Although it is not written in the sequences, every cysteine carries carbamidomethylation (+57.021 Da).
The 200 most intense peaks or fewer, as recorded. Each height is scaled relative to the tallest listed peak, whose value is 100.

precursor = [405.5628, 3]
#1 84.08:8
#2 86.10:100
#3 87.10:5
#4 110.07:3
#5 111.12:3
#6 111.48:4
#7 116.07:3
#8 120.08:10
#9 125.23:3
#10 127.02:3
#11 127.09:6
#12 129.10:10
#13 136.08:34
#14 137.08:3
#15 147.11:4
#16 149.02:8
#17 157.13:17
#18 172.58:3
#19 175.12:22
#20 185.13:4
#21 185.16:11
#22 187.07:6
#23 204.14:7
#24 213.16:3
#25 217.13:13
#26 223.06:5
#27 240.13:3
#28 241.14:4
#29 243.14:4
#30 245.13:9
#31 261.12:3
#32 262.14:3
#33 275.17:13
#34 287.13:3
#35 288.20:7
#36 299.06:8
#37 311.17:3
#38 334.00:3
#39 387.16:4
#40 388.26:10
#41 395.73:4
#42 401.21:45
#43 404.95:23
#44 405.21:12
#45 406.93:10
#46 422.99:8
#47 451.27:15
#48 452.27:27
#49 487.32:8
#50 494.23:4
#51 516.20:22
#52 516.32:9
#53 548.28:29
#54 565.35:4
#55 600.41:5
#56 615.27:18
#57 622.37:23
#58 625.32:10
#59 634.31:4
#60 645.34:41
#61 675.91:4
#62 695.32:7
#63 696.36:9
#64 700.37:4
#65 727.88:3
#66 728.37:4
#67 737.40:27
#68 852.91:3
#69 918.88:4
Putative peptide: RDDEVIVIAGK
Reliability: confident
Other possibilities: none found
Modifications: none
Elemental formula: C52H91N15O18
Calculated mass: 1213.6667 Da
Precursor mass error: -0.1 ppm
Cleavages seen: 8 of 10
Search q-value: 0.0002
Protein: Large ribosomal subunit protein uL24 (rplX, Q9HWE6)
Protein positions: 6-16
Species: Pseudomonas aeruginosa
Neutral mass: 1213.667 Da
Order not shown by the fragments: R1-D3
Identified fragments: 84.08 immonium K-NH3, 86.10 immonium L/I, 87.10 immonium L/I+i, 129.10 y1-H2O, 147.11 y1, 204.14 y2, 275.17 y3, 387.16 b3, 388.26 y4, 487.32 y5, 516.20 b4, 600.41 y6, 615.27 b5, 728.37 b6

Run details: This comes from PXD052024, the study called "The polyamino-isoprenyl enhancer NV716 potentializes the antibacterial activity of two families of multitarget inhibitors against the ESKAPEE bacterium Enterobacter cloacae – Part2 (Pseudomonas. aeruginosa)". The material is from Pseudomonas aeruginosa BWHPSA046. The sample: strain: PAO1; material: total cell lysate; extract: streptavidin enrichment of desthiobiotin-clicked proteins. The digestion used trypsin. MS/MS acquired on Q Exactive Plus. The peak lists were processed by MaxQuant, which moves fragments of known charge to their 1+ m/z.